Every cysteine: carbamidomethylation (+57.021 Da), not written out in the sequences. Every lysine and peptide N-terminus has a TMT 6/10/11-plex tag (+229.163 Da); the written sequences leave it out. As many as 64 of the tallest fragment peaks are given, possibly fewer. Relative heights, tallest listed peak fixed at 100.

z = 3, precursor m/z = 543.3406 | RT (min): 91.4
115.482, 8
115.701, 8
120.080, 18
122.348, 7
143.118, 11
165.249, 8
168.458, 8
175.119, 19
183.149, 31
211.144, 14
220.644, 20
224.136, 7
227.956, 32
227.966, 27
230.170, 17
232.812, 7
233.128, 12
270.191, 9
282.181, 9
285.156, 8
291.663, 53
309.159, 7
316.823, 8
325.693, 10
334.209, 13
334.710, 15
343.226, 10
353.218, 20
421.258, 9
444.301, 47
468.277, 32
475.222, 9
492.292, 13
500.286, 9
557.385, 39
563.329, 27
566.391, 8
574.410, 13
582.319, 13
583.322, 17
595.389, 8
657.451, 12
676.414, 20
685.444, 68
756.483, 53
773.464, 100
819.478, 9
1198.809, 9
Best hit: LTLQAVPLAAFVR
P(correct): 0.99
Not ruled out: none
Elemental formula: C74[13C]4H131N18[15N]O18
Theoretical neutral mass: 1627.0024 Da
Precursor error: -1.5 ppm
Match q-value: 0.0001
Neutral mass: 1627.000 Da
Order not shown by the fragments: L1-T2, F11-V12
Identified fragments:
m/z 175.12: y(1) +R
m/z 421.26: y(3) +FV
m/z 492.29: y(4) +A
m/z 563.33: y(5) +A
m/z 676.41: y(6) +L
m/z 773.46: y(7) +P
m/z 444.30: b(2) +LT
m/z 557.39: b(3) +L
m/z 685.44: b(4) +Q
m/z 756.48: b(5) +A
m/z 657.45: a(4)
m/z 183.15: int(PL-CO)
m/z 211.14: int(PL)
m/z 282.18: int(PLA)
m/z 353.22: int(PLAA)
m/z 500.29: int(PLAAF)
m/z 120.08: immonium F
m/z 230.17: intact tag

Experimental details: Taxonomy: Drosophila melanogaster. The digestion used trypsin. MS/MS on Orbitrap Fusion, fragmentation by HCD.